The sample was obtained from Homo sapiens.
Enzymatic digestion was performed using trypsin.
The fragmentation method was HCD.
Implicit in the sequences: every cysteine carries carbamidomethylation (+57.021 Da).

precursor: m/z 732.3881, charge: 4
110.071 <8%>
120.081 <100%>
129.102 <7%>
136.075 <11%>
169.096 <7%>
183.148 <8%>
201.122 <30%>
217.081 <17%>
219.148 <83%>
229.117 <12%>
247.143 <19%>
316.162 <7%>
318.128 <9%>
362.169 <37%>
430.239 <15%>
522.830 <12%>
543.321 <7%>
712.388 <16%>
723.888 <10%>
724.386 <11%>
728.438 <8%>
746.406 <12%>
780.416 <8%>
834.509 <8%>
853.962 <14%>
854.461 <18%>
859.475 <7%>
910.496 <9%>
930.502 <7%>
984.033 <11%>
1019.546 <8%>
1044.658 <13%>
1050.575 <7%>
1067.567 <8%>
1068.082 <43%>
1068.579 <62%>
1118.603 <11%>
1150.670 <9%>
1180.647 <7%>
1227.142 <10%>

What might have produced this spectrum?
FVDLSETPAFIFLHELHAMGKLPGTR, 0.99

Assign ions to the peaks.
430.239	y4
543.321	y5
728.438	y7
859.475	y8
930.502	y9
1067.567	y10
1180.647	y11
723.888	y13^2+
780.416	y14^2+
853.962	y15^2+
910.496	y16^2+
984.033	y17^2+
1019.546	y18^2+
1068.082	y19^2+
712.388	y19^3+
1118.603	y20^2+
247.143	b2
362.169	b3
316.162	y3-NH3
219.148	a2
169.096	internal PA
201.122	internal LS
217.081	internal SE
229.117	internal DL
318.128	internal SET
110.071	imm. H
120.081	imm. F
724.386	y13^2+ 13C
854.461	y15^2+ 13C
1068.579	y19^2+ 13C